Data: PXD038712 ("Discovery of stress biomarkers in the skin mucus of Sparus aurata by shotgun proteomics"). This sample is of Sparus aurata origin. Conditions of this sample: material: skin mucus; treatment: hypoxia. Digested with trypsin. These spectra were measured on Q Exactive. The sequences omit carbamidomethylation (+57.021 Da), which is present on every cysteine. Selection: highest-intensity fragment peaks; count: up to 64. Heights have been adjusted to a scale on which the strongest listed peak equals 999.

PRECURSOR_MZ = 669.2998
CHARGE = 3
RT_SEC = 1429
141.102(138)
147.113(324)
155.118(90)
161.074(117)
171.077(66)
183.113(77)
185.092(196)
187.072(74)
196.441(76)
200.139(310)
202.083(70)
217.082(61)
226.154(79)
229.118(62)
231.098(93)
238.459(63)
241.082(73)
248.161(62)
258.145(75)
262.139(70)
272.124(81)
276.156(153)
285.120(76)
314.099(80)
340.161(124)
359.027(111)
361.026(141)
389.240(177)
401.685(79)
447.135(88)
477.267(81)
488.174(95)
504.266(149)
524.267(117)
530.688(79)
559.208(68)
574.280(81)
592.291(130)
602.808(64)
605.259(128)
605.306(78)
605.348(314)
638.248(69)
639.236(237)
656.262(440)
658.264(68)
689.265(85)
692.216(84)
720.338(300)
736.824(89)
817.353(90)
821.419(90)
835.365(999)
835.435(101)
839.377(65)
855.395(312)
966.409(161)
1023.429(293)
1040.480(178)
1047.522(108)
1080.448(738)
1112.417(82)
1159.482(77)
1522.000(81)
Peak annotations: [(835.365, "y7"), (1080.448, "y10"), (147.113, "y1"), (855.395, "b9"), (200.139, "b2"), (720.338, "y6"), (1023.429, "y9"), (1040.480, "b12"), (389.240, "y3"), (966.409, "y8"), (276.156, "y2"), (504.266, "y4"), (340.161, "internal PAGN"), (817.353, "y7-H2O"), (447.135, "internal DDTD"), (226.154, "internal KP"), (183.113, "b2-NH3"), (258.145, "y2-H2O"), (187.072, "internal DA"), (202.083, "internal NS"), (229.118, "internal DL"), (217.082, "internal DT")]
Call: AKPAGNSNDAGGMDDTDLEK (prob. 99%)
Molecular formula: C79H128N24O35S
Monoisotopic mass: 2004.8695 Da
Matched intensity: 52%
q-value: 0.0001
Source protein: Vasodilator-stimulated phosphoprotein (vaspb, A0A671V2Q8)
Taxon: Sparus aurata
Residues whose order the peaks leave open: A1-K2, P3-D9, D15-T16